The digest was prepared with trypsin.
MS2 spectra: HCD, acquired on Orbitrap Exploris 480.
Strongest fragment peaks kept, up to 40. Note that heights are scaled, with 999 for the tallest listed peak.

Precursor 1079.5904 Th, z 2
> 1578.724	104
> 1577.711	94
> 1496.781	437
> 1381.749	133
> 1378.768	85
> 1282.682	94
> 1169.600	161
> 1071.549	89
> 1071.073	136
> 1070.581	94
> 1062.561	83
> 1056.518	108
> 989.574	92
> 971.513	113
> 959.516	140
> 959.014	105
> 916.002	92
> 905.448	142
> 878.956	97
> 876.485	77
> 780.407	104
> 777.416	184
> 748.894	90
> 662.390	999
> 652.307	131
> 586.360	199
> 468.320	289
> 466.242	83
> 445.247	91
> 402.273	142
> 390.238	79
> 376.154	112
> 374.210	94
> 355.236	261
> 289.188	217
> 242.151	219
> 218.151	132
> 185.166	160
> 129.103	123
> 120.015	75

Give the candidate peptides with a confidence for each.
LQSHGEKFEILVDPYLAAK
Conf.: 0.99

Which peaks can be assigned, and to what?
218.151	y2
289.188	y3
402.273	y4
662.390	y6
777.416	y7
876.485	y8
989.574	y9
1378.768	y12
959.014	y17^2
242.151	b2
466.242	b4
652.307	b6
780.407	b7
1056.518	b9
1169.600	b10
1282.682	b11
1381.749	b12
1496.781	b13
748.894	b13^2
878.956	b15^2
129.103	y1-H2O
1070.581	prec-H2O^2
1071.073	prec-NH3^2
374.210	PYL internal
376.154	DPY internal
445.247	PYLA internal
959.516	y17^2 M+1
Probable co-eluting peptide: AAVILISDGEANVGM(+15.99)DPVTAAK (2+), giving b4 355.236, y4 390.238, b5 468.320, y6 586.360, y9 905.448, y16 1577.711